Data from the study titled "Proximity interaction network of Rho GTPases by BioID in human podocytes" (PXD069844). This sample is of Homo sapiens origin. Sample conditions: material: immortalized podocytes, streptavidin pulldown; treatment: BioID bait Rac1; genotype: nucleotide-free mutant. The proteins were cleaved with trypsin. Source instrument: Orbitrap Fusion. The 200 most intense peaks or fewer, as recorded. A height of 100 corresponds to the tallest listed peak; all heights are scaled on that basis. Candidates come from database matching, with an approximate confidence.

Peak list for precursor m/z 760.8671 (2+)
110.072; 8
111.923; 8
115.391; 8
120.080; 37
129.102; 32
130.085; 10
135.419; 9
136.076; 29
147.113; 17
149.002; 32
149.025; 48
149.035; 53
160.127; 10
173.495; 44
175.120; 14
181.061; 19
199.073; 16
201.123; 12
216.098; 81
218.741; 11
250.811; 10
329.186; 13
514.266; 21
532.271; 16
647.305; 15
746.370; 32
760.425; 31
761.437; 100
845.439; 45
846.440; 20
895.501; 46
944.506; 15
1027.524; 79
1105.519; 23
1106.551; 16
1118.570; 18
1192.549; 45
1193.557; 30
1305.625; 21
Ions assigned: y1 = 175.120; b2-17 = 199.073; b2 = 216.098; b3 = 329.186; y4-18 = 514.266; y4 = 532.271; y5 = 647.305; y6 = 746.370; y7 = 845.439; y7 isotope = 846.440; y8 = 944.506; y9 = 1105.519; y10 = 1192.549; y10 isotope = 1193.557; y11 = 1305.625
Rank 1: SQLSC(+58.01)VVVDDIER [99%]
Mods: carboxymethylation on C5
Formula: C62H105N17O25S
Monoisotopic mass: 1519.7188 Da
Precursor mass error: +0.5 ppm
Backbone bonds with an ion: 9 of 12
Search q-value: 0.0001
Organism: Homo sapiens
Neutral mass: 1519.720 Da
Residues whose order the peaks leave open: S1-Q2, D10-E12